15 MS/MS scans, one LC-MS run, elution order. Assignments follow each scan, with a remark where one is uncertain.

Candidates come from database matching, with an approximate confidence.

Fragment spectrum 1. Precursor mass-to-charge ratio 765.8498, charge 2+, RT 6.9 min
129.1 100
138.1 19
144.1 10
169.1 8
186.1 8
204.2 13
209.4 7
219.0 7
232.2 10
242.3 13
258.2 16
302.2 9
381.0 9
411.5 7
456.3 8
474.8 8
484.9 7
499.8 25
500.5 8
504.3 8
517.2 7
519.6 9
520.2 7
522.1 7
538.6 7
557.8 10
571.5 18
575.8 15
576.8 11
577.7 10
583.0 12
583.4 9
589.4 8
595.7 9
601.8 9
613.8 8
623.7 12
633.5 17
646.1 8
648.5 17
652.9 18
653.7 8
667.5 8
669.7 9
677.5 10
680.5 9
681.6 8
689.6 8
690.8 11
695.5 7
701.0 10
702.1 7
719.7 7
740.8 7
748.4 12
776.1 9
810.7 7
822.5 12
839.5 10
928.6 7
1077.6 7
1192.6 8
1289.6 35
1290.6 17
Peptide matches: {"LKPDNEDAENEEK": "good"}
Ion assignments:
mz,ion
129.1,y1-H2O
242.3,b2
258.2,y2-H2O
648.5,y5
680.5,b6-NH3
1077.6,y9
1192.6,y10
1289.6,y11
1290.6,y11 13C

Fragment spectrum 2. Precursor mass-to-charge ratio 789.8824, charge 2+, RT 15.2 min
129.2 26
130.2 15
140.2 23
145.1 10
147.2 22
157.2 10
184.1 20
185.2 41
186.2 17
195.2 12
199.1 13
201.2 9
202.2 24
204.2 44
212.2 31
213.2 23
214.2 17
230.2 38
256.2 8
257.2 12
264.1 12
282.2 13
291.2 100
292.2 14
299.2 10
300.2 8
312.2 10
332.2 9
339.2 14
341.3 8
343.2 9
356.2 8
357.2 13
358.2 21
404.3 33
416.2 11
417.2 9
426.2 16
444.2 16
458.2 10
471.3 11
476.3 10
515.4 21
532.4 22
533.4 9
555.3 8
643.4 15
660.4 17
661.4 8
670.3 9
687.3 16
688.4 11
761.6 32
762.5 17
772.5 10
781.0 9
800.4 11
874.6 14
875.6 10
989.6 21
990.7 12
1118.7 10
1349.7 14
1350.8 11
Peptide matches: {"QTSGSEDLTQQISGK": "firm"}
Ion assignments:
mz,ion
129.2,y1-H2O
147.2,y1
202.2,a2
204.2,y2
212.2,b2-H2O
230.2,b2
291.2,y3
299.2,b3-H2O
356.2,b4-H2O
357.2,b4-NH3
404.3,y4
444.2,b5-NH3
515.4,y5-NH3
532.4,y5
533.4,y5 13C
643.4,y6-NH3
660.4,y6
661.4,y6 13C
687.3,b7-H2O
761.6,y7
762.5,y7 13C
781.0,p-H2O++
800.4,b8-H2O
874.6,y8
875.6,y8 13C
989.6,y9
990.7,y9 13C
1118.7,y10
1349.7,y13
1350.8,y13 13C

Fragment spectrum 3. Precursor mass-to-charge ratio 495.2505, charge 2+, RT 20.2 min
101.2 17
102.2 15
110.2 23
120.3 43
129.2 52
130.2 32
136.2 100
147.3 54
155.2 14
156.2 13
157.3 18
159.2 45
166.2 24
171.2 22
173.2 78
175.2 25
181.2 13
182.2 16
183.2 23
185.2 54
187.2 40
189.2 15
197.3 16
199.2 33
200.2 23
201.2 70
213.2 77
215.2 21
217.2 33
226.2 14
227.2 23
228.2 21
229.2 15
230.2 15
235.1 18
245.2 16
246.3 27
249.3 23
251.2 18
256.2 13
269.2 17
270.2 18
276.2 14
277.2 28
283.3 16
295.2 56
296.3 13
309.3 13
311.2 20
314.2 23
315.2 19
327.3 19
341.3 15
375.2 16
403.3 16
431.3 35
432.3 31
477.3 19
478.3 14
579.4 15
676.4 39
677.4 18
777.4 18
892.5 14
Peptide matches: {"PDTPFGEVK": "firm"}
Ion assignments:
mz,ion
120.3,Imm-F
129.2,y1-H2O
147.3,y1
185.2,a2
213.2,b2
246.3,y2
314.2,b3
375.2,y3
432.3,y4
579.4,y5
676.4,y6
677.4,y6 13C
777.4,y7
892.5,y8

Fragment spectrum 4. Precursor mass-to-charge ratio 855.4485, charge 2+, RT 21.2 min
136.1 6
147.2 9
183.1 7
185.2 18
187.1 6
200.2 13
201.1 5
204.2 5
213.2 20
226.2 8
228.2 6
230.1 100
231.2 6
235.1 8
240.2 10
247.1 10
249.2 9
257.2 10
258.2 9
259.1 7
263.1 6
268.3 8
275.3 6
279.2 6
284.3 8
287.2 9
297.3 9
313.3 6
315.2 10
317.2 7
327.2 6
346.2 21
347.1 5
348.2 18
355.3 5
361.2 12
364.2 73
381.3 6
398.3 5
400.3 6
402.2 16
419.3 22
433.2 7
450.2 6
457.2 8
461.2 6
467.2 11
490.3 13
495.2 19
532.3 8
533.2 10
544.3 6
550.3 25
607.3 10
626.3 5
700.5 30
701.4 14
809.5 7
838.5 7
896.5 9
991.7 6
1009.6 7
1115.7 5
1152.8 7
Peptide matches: {"LSNIEHDSIPIGSAQK picked at isotope +1": "firm"}
Ion assignments:
mz,ion
147.2,y1
183.1,b2-H2O
257.2,y2-H2O
275.3,y2
287.2,a3
297.3,b3-H2O
315.2,b3
346.2,y3
400.3,a4
433.2,y4
490.3,y5
700.5,y7
701.4,y7 13C
809.5,b7
896.5,b8
991.7,b9-H2O
1009.6,b9
1152.8,y11

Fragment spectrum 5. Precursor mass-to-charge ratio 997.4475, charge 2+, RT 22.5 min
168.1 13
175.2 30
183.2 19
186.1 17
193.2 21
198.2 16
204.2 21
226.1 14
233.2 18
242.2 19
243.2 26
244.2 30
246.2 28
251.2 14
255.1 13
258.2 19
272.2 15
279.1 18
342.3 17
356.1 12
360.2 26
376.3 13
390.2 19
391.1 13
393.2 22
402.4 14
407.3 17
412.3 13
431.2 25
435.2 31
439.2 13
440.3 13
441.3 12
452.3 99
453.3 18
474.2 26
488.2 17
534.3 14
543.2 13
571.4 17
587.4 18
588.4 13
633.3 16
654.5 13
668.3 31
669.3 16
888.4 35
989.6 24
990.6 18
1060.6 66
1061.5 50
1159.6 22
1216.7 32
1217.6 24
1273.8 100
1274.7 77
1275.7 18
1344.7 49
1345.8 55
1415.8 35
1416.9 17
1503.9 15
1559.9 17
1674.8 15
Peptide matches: {"VGYDGSAAGGVATGYTDYNR": "firm"}
Ion assignments:
mz,ion
175.2,y1
272.2,y2-NH3
407.3,a4
435.2,b4
452.3,y3
453.3,y3 13C
474.2,b5-H2O
633.3,b7-NH3
668.3,y5
669.3,y5 13C
888.4,y7
989.6,y8
990.6,y8 13C
1060.6,y9
1061.5,y9 13C
1159.6,y10
1216.7,y11
1217.6,y11 13C
1273.8,y12
1274.7,y12 13C
1344.7,y13
1415.8,y14
1416.9,y14 13C
1559.9,y16
1674.8,y17

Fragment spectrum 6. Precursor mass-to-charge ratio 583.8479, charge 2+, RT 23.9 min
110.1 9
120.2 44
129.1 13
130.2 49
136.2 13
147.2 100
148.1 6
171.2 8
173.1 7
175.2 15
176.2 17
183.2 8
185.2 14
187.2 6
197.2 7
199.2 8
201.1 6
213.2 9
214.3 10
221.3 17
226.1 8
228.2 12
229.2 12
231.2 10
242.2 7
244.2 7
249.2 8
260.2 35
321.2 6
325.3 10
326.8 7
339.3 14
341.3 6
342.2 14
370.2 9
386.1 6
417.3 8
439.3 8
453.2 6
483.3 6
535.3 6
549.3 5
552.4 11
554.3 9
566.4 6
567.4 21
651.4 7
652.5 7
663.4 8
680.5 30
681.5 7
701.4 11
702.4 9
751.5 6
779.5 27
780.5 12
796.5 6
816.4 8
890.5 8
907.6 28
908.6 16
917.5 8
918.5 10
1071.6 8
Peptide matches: {"KPINNLVQIQ": "firm"}
Ion assignments:
mz,ion
129.1,y1-H2O
130.2,y1-NH3
147.2,y1
226.1,b2
242.2,y2-H2O
260.2,y2
321.2,b3-H2O
339.3,b3
370.2,y3-H2O
453.2,b4
549.3,b5-H2O
567.4,b5
652.5,a6
663.4,b6-NH3
680.5,b6
681.5,b6 13C
751.5,a7
779.5,b7
780.5,b7 13C
890.5,b8-NH3
907.6,b8
908.6,b8 13C

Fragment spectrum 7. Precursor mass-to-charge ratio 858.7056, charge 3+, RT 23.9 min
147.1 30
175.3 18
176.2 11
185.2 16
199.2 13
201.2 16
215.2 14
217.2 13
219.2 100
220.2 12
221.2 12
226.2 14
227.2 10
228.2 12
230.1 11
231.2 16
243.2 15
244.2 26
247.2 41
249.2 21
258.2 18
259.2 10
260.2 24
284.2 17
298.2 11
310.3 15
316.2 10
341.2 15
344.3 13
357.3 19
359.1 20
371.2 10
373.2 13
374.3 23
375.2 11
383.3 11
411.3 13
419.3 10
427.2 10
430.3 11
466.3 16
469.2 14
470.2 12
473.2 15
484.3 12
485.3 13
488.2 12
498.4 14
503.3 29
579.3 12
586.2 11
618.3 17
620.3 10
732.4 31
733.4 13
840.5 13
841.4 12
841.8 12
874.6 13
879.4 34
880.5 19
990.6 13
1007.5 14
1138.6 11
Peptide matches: {"VFTN[Deamidated]GNSNDKDDQMQFNDENIK": "fair", "VFTNGN[Deamidated]SNDKDDQMQFNDENIK": "speculative", "VFTNGNSN[Deamidated]DKDDQMQFNDENIK": "speculative"}
Ion assignments (first sequence):
mz,ion
147.1,y1
219.2,a2
243.2,y2-NH3
247.2,b2
260.2,y2
374.3,y3
485.3,y4-H2O
503.3,y4
618.3,y5
732.4,y6
733.4,y6 13C
879.4,y7
880.5,y7 13C
1007.5,y8
1138.6,y9

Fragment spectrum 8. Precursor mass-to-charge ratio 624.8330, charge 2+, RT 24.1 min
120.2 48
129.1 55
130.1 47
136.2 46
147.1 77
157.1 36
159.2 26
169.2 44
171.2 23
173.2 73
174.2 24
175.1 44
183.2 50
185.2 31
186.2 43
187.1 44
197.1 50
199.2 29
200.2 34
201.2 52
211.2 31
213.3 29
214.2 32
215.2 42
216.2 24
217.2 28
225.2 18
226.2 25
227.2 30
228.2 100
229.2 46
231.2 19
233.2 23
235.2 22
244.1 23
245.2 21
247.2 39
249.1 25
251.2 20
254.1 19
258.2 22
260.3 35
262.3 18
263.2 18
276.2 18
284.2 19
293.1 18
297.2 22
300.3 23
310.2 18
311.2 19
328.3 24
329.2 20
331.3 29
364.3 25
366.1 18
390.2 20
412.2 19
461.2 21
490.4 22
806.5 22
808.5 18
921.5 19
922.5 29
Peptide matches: {"INVNNAYEAIK": "firm"}
Ion assignments:
mz,ion
129.1,y1-H2O
136.2,Imm-Y
147.1,y1
200.2,a2
211.2,b2-NH3
228.2,b2
260.3,y2
310.2,b3-NH3
331.3,y3
808.5,y7
922.5,y8

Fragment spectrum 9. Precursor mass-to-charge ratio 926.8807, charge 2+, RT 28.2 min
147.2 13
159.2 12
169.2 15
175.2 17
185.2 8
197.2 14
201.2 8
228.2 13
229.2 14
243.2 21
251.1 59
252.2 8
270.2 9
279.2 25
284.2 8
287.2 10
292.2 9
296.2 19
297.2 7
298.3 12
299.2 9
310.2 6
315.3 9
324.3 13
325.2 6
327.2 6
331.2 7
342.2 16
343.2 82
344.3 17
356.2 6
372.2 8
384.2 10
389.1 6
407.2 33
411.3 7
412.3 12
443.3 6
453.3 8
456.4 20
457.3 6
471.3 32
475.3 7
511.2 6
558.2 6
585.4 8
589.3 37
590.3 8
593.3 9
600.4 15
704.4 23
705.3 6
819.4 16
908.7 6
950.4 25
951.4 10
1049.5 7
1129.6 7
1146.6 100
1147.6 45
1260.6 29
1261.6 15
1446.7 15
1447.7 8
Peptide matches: {"DYQWNPVMDDNGNER": "firm"}
Ion assignments:
mz,ion
159.2,Imm-W
175.2,y1
251.1,a2
279.2,b2
287.2,y2-NH3
389.1,b3-H2O
407.2,b3
475.3,y4
589.3,y5
590.3,y5 13C
593.3,b4
704.4,y6
705.3,y6 13C
819.4,y7
950.4,y8
951.4,y8 13C
1049.5,y9
1129.6,y10-NH3
1146.6,y10
1147.6,y10 13C
1260.6,y11
1261.6,y11 13C
1446.7,y12
1447.7,y12 13C

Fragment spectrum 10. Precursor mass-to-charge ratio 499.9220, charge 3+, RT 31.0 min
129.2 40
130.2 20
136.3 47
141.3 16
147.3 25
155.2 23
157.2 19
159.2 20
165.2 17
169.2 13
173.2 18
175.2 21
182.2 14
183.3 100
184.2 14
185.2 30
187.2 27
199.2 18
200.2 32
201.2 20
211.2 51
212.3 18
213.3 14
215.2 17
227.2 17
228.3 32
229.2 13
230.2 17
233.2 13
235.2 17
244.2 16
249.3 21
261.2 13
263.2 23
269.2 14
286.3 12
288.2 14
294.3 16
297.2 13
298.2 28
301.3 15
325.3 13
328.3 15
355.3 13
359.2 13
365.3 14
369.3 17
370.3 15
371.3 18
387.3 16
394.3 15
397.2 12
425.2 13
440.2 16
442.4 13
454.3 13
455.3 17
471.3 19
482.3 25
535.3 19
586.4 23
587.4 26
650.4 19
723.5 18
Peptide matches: {"INPLSWHN[Deamidated]GIAM[Oxidation]K": "firm"}
Ion assignments:
mz,ion
129.2,y1-H2O
147.3,y1
159.2,Imm-W
183.3,y3++
200.2,a2
211.2,b2-NH3
228.3,b2
294.3,y2
297.2,a3
325.3,b3
365.3,y3
394.3,y7++
535.3,y5
587.4,y10++
650.4,y6

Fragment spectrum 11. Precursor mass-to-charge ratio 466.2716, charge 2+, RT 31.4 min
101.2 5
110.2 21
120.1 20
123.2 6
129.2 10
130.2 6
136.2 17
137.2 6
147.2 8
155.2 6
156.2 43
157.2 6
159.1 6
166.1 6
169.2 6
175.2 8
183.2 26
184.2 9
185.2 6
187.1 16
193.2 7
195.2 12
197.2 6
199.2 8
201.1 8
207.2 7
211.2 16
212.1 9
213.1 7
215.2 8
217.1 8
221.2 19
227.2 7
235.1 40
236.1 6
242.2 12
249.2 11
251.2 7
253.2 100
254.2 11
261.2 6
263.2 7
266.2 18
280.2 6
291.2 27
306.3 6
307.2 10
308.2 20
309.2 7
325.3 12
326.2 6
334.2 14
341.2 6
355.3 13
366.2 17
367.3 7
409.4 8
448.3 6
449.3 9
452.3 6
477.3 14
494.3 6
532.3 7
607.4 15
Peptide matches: {"NPLLQLPH": "firm"}
Ion assignments:
mz,ion
110.2,Imm-H
156.2,y1
195.2,b2-NH3
235.1,y2-H2O
253.2,y2
307.2,b3-H2O
308.2,b3-NH3
325.3,b3
366.2,y3
477.3,y4-NH3
494.3,y4
607.4,y5

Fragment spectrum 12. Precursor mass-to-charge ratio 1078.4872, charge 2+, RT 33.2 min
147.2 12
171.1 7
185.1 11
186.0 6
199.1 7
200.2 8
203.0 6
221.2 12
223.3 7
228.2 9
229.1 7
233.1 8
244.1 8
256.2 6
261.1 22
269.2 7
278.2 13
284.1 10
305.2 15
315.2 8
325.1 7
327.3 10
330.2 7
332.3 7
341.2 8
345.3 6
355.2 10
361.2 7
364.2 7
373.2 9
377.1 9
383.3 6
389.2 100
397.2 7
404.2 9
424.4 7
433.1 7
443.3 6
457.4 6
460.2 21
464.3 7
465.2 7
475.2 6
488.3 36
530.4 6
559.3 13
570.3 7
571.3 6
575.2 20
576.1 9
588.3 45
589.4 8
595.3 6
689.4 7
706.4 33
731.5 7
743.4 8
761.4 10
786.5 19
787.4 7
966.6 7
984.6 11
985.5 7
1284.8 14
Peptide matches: {"TFDDNFMGNEPTPTPSVGTK picked at isotope +1": "good"}
Ion assignments:
mz,ion
147.2,y1
221.2,a2
305.2,y3
364.2,b3
404.2,y4
570.3,y6-H2O
575.2,b5-H2O
588.3,y6
589.4,y6 13C
689.4,y7
786.5,y8
787.4,y8 13C
966.6,y10-H2O
984.6,y10
985.5,y10 13C
1284.8,y13

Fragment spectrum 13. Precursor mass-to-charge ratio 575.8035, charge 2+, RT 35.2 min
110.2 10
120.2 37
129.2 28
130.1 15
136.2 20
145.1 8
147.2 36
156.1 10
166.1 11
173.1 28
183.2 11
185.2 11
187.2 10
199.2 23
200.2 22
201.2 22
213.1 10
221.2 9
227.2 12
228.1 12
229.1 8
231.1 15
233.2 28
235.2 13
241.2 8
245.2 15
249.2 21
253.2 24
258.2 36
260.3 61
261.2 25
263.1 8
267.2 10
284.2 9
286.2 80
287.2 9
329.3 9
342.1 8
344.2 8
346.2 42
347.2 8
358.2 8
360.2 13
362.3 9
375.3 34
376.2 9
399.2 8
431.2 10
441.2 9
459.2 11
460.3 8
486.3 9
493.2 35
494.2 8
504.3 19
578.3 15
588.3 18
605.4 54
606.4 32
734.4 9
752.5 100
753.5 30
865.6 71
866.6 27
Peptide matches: {"DGIIFTEDLK": "firm"}
Ion assignments:
mz,ion
120.2,Imm-F
129.2,y1-H2O
145.1,a2
147.2,y1
173.1,b2
258.2,a3
260.3,y2
286.2,b3
375.3,y3
376.2,y3 13C
399.2,b4
486.3,y4-H2O
504.3,y4
588.3,y5-NH3
605.4,y5
734.4,y6-H2O
752.5,y6
753.5,y6 13C
865.6,y7
866.6,y7 13C

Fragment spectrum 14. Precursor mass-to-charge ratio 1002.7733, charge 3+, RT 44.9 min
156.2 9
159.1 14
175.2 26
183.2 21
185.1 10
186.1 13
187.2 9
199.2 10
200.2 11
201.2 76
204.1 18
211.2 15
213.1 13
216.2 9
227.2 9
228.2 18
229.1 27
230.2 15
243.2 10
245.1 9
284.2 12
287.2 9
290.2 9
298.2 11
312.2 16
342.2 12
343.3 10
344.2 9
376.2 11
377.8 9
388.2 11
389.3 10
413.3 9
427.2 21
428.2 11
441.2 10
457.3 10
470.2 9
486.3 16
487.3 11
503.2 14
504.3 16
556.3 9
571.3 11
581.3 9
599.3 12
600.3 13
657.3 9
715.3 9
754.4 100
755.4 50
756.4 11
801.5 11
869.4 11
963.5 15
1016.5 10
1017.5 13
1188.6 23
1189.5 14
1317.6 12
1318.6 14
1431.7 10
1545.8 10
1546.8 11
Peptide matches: {"EVTGNDDIQFNNLDLEGDFDPTEHDR picked at isotope +1": "good"}
Ion assignments:
mz,ion
175.2,y1
201.2,a2
211.2,b2-H2O
229.1,b2
290.2,y2
312.2,b3-H2O
377.8,y6++
427.2,y3
556.3,y4
599.3,b6-NH3
657.3,y5
754.4,y6
755.4,y6 13C
869.4,y7
1016.5,y8
1017.5,y17++
1188.6,y10
1189.5,y10 13C
1317.6,y11
1545.8,y13
1546.8,y13 13C

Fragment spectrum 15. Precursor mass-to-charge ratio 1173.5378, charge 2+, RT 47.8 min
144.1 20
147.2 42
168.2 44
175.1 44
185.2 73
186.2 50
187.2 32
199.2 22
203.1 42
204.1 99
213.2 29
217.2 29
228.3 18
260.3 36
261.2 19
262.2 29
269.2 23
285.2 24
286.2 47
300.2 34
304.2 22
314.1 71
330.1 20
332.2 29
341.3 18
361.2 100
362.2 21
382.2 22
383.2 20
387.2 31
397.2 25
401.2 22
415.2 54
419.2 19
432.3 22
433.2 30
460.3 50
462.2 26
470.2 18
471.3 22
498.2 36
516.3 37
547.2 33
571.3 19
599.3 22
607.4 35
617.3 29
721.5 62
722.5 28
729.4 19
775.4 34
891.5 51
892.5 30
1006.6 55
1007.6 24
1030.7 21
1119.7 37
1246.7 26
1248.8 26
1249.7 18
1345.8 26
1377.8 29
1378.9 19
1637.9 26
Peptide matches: {"DSETTTDSMEEIDGINFVTLK picked at isotope +1": "firm"}
Ion assignments:
mz,ion
147.2,y1
175.1,a2
185.2,b2-H2O
203.1,b2
260.3,y2
304.2,a3
314.1,b3-H2O
332.2,b3
361.2,y3
362.2,y3 13C
415.2,b4-H2O
433.2,b4
460.3,y4
516.3,b5-H2O
607.4,y5
617.3,b6-H2O
721.5,y6
722.5,y6 13C
891.5,y8
892.5,y8 13C
1006.6,y9
1119.7,y10
1248.8,y11
1249.7,y11 13C
1377.8,y12
1378.9,y12 13C

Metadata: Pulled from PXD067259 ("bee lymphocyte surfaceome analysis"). The analysed material came from Apis mellifera. Conditions of this sample: material: hemocytes; extract: cell-surface tryptic shaving peptides. Digestion of the proteins employed trypsin. The spectra come from Orbitrap Exploris 240, and fragmentation was by HCD. The fragment scans are low resolution (about ±0.5 m/z).